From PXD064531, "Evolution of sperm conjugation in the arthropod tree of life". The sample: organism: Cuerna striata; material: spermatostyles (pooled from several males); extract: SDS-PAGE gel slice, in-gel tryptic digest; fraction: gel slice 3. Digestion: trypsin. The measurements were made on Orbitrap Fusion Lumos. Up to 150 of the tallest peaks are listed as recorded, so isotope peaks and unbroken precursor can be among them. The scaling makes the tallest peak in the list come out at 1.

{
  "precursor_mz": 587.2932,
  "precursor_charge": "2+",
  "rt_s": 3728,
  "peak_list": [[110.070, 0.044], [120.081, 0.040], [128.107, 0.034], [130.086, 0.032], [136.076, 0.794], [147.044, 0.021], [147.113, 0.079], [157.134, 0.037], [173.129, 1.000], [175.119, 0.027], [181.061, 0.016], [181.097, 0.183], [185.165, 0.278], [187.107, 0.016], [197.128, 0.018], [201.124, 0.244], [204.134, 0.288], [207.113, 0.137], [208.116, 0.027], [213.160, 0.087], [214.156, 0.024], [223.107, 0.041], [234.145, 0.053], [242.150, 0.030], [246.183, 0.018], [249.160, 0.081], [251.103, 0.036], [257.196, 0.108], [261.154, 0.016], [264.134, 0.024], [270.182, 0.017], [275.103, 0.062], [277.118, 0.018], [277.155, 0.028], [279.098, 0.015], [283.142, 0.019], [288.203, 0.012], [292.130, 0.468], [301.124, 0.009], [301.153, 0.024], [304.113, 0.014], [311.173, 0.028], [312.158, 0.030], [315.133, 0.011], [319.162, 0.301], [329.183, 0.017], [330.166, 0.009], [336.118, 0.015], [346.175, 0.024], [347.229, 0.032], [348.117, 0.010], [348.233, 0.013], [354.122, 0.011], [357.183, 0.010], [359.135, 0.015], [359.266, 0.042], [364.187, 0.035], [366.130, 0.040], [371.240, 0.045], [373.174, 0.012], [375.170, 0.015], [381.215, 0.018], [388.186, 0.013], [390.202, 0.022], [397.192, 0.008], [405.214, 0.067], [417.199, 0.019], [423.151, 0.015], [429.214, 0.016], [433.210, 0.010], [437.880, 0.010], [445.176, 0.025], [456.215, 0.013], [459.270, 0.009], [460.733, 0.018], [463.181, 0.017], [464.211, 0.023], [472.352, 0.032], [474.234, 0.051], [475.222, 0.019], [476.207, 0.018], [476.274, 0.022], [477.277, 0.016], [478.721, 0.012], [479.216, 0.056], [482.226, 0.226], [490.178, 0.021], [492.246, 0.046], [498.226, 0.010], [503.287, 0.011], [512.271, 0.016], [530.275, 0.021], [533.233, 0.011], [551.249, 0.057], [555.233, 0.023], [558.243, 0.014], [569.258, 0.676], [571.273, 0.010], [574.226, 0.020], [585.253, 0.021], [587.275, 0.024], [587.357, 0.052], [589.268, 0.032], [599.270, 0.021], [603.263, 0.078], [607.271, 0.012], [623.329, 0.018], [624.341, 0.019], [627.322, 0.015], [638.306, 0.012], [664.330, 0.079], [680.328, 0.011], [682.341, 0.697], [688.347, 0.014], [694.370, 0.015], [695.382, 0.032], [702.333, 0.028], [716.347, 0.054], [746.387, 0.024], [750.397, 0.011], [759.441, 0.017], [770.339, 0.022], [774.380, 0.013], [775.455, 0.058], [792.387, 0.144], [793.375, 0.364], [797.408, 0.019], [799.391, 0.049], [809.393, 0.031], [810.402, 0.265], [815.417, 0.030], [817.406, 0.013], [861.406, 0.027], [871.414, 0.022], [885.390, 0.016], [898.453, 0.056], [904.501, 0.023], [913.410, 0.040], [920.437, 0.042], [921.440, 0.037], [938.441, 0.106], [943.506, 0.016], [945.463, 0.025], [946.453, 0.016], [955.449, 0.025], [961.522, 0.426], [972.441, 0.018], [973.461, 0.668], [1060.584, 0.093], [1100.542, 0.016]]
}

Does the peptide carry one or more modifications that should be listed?
No modifications to list.

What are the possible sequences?
SIYQISYDGK - very high

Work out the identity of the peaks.
130.086 = y1-NH3 | 136.076 = immonium Y | 147.113 = y1 | 173.129 = a2 | 187.107 = y2-NH3 | 201.124 = b2 | 204.134 = y2 | 214.156 = internal-QI-CO | 223.107 = internal-SY-CO | 242.150 = internal-QI | 249.160 = internal-IY-CO | 251.103 = internal-SY | 264.134 = internal-YQ-CO | 277.155 = internal-IY | 279.098 = internal-YD | 292.130 = internal-YQ | 301.153 = y3-H2O | 311.173 = internal-QIS-H2O | 319.162 = y3 | 329.183 = internal-QIS | 336.118 = internal-YDG | 346.175 = b3-H2O | 348.117 = internal-SYD-H2O | 364.187 = b3 | 366.130 = internal-SYD | 397.192 = y7-NH3 2+ | 405.214 = internal-IYQ | 423.151 = internal-SYDG | 464.211 = y4-H2O | 474.234 = b4-H2O | 475.222 = b4-NH3 | 478.721 = y8-NH3 2+ | 479.216 = internal-ISYD | 482.226 = y4 | 492.246 = b4 | 551.249 = y5-H2O | 569.258 = y5 | 664.330 = y6-H2O | 682.341 = y6 | 792.387 = y7-H2O | 793.375 = y7-NH3 | 810.402 = y7 | 955.449 = y8-H2O | 973.461 = y8
Looks chimeric with: IVGESSEILVK, 2+, precursor 587.34. Ions: 213.160 = b2 | 246.183 = y2 | 270.182 = b3 | 359.266 = y3 | 472.352 = y4 | 702.333 = b7 | 775.455 = y7 | 815.417 = b8 | 904.501 = y8 | 961.522 = y9 | 1060.584 = y10